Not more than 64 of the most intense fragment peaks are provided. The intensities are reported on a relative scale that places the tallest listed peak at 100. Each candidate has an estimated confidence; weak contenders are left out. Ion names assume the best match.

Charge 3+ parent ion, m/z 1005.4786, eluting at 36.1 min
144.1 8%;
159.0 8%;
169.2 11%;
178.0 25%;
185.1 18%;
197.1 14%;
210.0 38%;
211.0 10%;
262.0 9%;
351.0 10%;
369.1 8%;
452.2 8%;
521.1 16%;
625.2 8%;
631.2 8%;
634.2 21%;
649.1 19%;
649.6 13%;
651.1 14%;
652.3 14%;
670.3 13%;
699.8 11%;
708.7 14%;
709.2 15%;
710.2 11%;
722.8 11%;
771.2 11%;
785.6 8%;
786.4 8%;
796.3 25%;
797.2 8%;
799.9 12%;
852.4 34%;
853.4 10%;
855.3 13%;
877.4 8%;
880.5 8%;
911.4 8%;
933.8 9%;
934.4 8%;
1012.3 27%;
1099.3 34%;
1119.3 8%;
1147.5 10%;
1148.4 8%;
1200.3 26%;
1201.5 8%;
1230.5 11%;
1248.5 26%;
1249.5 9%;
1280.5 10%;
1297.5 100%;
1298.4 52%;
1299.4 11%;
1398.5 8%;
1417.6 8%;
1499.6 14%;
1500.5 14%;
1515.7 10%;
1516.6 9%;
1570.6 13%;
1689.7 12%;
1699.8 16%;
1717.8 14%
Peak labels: 185.1 is b3++; 262.0 is y2; 351.0 is b3-H2O; 369.1 is b3; 521.1 is y5; 625.2 is b11++; 649.1 is b6-NH3 or y13++; 699.8 is y14++; 709.2 is y7; 722.8 is b13++; 785.6 is y16++; 796.3 is y8; 797.2 is y8 iso1; 799.9 is b15-H2O++; 911.4 is y9; 934.4 is y19++; 1012.3 is y10; 1099.3 is y11; 1147.5 is b10; 1148.4 is b10 iso1; 1200.3 is y12; 1201.5 is y12 iso1; 1230.5 is b11-H2O or y24-H2O++; 1248.5 is b11; 1249.5 is b11 iso1; 1280.5 is y13-NH3; 1297.5 is y13; 1298.4 is y13 iso1; 1398.5 is y14; 1499.6 is y15; 1500.5 is y15 iso1; 1515.7 is b14; 1516.6 is b14 iso1; 1570.6 is y16; 1699.8 is b16-H2O; 1717.8 is b16
Candidate sequences:
- [-17.0265]-QEKPAERPVETPVATTPTSTDSTSGDSSR, 0.99
Calculated mass: 3013.4112 Da | Mass error: +0.9 ppm | Residues whose order the peaks leave open: Q1-K3, P4-E10, P12-V13, T23-S24, G25-S27, S28-R29

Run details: Digestion of the proteins employed trypsin. MS2 fragmentation method: HCD. MS2 resolution: low (0.5 m/z tolerance).